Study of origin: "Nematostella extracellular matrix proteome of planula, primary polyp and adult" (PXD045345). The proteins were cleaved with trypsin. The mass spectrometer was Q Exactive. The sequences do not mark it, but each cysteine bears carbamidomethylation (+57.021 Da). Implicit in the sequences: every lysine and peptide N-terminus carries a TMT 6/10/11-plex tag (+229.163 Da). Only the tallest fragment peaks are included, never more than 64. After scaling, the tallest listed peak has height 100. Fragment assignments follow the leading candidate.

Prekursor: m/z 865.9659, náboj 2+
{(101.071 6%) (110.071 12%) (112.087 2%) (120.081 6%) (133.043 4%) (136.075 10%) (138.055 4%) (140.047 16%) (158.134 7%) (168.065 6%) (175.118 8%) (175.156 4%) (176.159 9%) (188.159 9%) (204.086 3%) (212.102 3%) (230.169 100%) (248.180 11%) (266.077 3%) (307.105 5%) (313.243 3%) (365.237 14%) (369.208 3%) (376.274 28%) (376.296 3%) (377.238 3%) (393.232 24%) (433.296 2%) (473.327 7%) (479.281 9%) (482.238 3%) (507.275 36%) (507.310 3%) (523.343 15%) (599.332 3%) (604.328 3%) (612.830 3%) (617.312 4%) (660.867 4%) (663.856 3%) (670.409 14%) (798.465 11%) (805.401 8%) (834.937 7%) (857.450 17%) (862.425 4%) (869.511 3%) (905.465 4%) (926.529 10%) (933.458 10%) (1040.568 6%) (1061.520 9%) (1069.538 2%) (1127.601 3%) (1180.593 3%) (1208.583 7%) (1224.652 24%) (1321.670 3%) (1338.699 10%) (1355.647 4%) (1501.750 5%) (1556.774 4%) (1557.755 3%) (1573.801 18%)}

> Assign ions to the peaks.
376.274 -> y1, 523.343 -> y2, 670.409 -> y3, 798.465 -> y4, 869.511 -> y5, 926.529 -> y6, 1040.568 -> y7, 1127.601 -> y8, 1224.652 -> y9, 612.830 -> y9^2+, 1338.699 -> y10, 393.232 -> b1, 507.275 -> b2, 604.328 -> b3, 805.401 -> b5, 862.425 -> b6, 933.458 -> b7, 1061.520 -> b8, 1208.583 -> b9, 1355.647 -> b10, 1321.670 -> y10-NH3, 365.237 -> a1, 479.281 -> a2, 905.465 -> a7, 1180.593 -> a9, 857.450 -> prec-NH3^2+, 212.102 -> internal-NP, 101.071 -> imm(Q), 120.081 -> imm(F), 136.075 -> imm(Y), 230.169 -> intact tag

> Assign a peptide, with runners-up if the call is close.
YNPSNGAQFFK (secure, 99%)

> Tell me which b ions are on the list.
b1, b2, b3, b5, b6, b7, b8, b9 and b10.

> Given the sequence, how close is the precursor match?
We calculate m/z 865.9670, so the error is -1.2 ppm.

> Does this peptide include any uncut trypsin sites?
No.

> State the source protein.
DUF885 domain-containing protein (NEMVEDRAFT_v1g219291, A7SY04), residues 535 to 545.